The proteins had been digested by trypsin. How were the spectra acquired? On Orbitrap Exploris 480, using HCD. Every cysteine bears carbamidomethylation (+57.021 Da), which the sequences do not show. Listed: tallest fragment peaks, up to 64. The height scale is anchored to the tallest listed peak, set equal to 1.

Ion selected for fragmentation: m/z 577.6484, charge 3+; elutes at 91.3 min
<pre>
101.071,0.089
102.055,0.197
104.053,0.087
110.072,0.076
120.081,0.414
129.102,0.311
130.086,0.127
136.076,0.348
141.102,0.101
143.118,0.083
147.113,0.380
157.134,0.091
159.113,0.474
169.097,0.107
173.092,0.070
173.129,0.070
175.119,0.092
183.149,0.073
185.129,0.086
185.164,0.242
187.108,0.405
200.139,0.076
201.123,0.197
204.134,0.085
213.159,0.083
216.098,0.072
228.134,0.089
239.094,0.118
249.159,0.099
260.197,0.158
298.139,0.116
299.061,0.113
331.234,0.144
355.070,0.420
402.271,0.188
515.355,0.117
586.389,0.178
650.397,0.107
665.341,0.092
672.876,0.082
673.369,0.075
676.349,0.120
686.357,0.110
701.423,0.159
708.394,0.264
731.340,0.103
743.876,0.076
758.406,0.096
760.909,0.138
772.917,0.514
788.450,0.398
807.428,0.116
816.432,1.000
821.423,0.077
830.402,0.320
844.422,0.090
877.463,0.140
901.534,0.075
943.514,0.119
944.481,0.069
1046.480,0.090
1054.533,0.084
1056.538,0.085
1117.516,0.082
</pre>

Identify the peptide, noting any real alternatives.
VSEADRTAISDAIAALK
Match probability: 0.99

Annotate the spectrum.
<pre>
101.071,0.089 unassigned
102.055,0.197 immonium E
104.053,0.087 unassigned
110.072,0.076 unassigned
120.081,0.414 unassigned
129.102,0.311 y1-H2O
130.086,0.127 y1-NH3
136.076,0.348 unassigned
141.102,0.101 unassigned
143.118,0.083 unassigned
147.113,0.380 y1
157.134,0.091 internal AI-CO
159.113,0.474 a2
169.097,0.107 b2-H2O
173.092,0.070 internal TA
173.129,0.070 internal IS-CO
175.119,0.092 unassigned
183.149,0.073 unassigned
185.129,0.086 internal AI
185.164,0.242 unassigned
187.108,0.405 b2
200.139,0.076 unassigned
201.123,0.197 internal IS
204.134,0.085 unassigned
213.159,0.083 unassigned
216.098,0.072 unassigned
228.134,0.089 unassigned
239.094,0.118 unassigned
249.159,0.099 unassigned
260.197,0.158 y2
298.139,0.116 b3-H2O
299.061,0.113 unassigned
331.234,0.144 y3
355.070,0.420 unassigned
402.271,0.188 y4
515.355,0.117 y5
586.389,0.178 y6
650.397,0.107 unassigned
665.341,0.092 b13^2
672.876,0.082 y13^2
673.369,0.075 unassigned
676.349,0.120 unassigned
686.357,0.110 unassigned
701.423,0.159 y7
708.394,0.264 y14^2
731.340,0.103 unassigned
743.876,0.076 unassigned
758.406,0.096 unassigned
760.909,0.138 unassigned
772.917,0.514 y15^2
788.450,0.398 y8
807.428,0.116 y16-H2O^2
816.432,1.000 y16^2
821.423,0.077 unassigned
830.402,0.320 b8
844.422,0.090 unassigned
877.463,0.140 unassigned
901.534,0.075 y9
943.514,0.119 unassigned
944.481,0.069 unassigned
1046.480,0.090 unassigned
1054.533,0.084 unassigned
1056.538,0.085 unassigned
1117.516,0.082 unassigned
</pre>

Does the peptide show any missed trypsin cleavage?
1 missed, following R6.

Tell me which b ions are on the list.
b2, b8 and b13.

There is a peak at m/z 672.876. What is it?
m/z 672.876 = y13^2; the last 13 residues (DRTAISDAIAALK), charge 2+.

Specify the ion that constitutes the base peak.
m/z 816.432 = y16^2; the last 16 residues (SEADRTAISDAIAALK), charge 2+.